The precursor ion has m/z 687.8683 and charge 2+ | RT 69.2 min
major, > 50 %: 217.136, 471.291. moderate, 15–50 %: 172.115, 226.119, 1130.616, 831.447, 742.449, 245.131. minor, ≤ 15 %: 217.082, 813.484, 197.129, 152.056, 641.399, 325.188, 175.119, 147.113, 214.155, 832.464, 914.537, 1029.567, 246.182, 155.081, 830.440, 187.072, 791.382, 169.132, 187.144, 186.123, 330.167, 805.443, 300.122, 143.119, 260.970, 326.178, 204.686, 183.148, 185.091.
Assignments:
ion	m/z
y1+	147.113
y2+	246.182
y4+	471.291
y6+	641.399
y7+	742.449
y8+	813.484
y9+	914.537
y10+	1029.567
y11+	1130.616
b2+	245.131
a2+	217.136
int TD	217.082
int PQ	226.119
int PQV	325.188
int ITD	330.167
Candidates:
#1 MITDTATGLPQVK (confidence 0.99)
Chemical formula: C59H103N15O20S
Calculated monoisotopic mass: 1373.7225 Da
Precursor mass error: -0.3 ppm
Intensity explained: 64%
Protein: Extra-cytoplasmic solute receptor (bug, Q1LAT5)
Residues: 207-219
Organism: Cupriavidus metallidurans
Measured neutral mass: 1373.722 Da
Specificity: one end was not made by the enzyme
Stretches of unproven order: M1-I2, G8-L9, P10-Q11

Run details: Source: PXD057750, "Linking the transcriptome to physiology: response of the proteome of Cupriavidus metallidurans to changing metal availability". The biological material was derived from Cupriavidus metallidurans CH34. Sample details: medium: Tris-buffered mineral salt medium with sodium gluconate. The digest was prepared with trypsin. The measurements used Orbitrap Exploris 480 as the mass spectrometer and HCD for fragmentation.